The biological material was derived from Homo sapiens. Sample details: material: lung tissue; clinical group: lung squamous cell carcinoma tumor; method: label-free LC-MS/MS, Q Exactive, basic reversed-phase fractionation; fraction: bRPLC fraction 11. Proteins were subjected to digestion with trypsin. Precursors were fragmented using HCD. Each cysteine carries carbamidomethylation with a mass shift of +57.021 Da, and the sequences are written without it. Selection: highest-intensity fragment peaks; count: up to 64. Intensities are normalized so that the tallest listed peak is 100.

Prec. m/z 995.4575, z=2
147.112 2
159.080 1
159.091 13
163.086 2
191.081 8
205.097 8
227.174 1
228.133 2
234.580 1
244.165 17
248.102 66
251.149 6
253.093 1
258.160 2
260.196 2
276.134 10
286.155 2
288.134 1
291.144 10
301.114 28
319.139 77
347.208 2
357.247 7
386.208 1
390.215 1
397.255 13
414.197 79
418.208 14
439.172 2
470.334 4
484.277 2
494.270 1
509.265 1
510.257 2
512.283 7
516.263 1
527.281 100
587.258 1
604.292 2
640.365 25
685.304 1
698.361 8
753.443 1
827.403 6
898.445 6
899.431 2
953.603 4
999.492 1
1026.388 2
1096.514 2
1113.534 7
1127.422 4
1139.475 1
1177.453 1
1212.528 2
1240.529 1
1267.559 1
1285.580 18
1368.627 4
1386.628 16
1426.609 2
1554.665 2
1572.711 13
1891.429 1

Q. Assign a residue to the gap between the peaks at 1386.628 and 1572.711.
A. Gap 186.083: tryptophan (W), residue mass 186.079.

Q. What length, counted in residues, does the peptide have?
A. It contains 17 residues.

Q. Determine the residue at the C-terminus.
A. Lysine (K)

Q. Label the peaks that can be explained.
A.
147.11,y1 +K
260.20,y2 +L
397.26,y3 +H
512.28,y4 +D
698.36,y5 +W
827.40,y6 +E
898.45,y7 +A
999.49,y8 +T
1113.53,y9 +N
1285.58,y11 +GD
1386.63,y12 +T
1572.71,y13 +W
191.08,b1 +[+43.0058]-F
248.10,b2 +G
319.14,b3 +A
418.21,b4 +V
604.29,b5 +W
494.27,y4-H2O
1096.51,y9-NH3
1267.56,y11-H2O
1368.63,y12-H2O
685.30,y12-NH3++
163.09,a1
291.14,a3
390.22,a4
228.13,internal-GAV
251.15,internal-HL
253.09,internal-DH
258.16,internal-VW-CO
286.16,internal-VW
288.13,internal-WT
439.17,internal-WDH
159.09,imm(W)

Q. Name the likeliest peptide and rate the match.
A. [+43.0058]-FGAVWTGDNTAEWDHLK
Confidence: 99%
Close rivals: n/a

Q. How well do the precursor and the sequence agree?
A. Calculated m/z 995.4581 implies an error of -0.6 ppm.

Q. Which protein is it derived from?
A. Neutral alpha-glucosidase AB (GANAB, Q14697), residues 611 to 627.

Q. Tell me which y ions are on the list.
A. y1, y2, y3, y4, y5, y6, y7, y8, y9, y11, y12 and y13.

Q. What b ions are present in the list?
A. b1, b2, b3, b4 and b5.